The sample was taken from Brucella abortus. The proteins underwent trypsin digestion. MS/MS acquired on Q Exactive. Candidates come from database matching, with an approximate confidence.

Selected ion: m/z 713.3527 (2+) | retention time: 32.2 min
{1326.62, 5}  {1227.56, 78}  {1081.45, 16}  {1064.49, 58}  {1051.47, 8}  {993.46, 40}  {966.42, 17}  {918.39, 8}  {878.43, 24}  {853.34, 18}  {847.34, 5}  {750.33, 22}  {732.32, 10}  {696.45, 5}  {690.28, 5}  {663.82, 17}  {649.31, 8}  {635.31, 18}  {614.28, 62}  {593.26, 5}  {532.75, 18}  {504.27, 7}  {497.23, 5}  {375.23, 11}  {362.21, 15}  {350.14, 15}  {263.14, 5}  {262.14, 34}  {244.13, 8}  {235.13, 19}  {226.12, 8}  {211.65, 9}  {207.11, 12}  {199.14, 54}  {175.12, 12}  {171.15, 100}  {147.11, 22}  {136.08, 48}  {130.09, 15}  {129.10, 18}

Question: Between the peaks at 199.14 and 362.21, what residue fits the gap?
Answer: The residue matching the gap of 163.07 is tyrosine (Y), residue mass 163.06.

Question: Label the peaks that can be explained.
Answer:
* 147.11 = y1
* 262.14 = y2
* 375.23 = y3
* 504.27 = y4
* 635.31 = y5
* 750.33 = y6
* 878.43 = y7
* 993.46 = y8
* 497.23 = y8++
* 1064.49 = y9
* 532.75 = y9++
* 1227.56 = y10
* 614.28 = y10++
* 1326.62 = y11
* 663.82 = y11++
* 199.14 = b2
* 362.21 = b3
* 1051.47 = b9
* 129.10 = y1-H2O
* 130.09 = y1-NH3
* 244.13 = y2-H2O
* 732.32 = y6-H2O
* 171.15 = a2
* 263.14 = internal-VY
* 350.14 = internal-YAD
* 136.08 = immonium Y

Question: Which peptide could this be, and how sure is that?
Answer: VVYADKDMEIDK
Estimated probability: 0.99

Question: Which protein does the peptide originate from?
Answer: Iron compound ABC transporter, periplasmic iron compound-binding protein, hypothetical (BruAb2_0530, Q578I6), residues 126 to 137.

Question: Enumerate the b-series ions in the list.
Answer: b2, b3 and b9.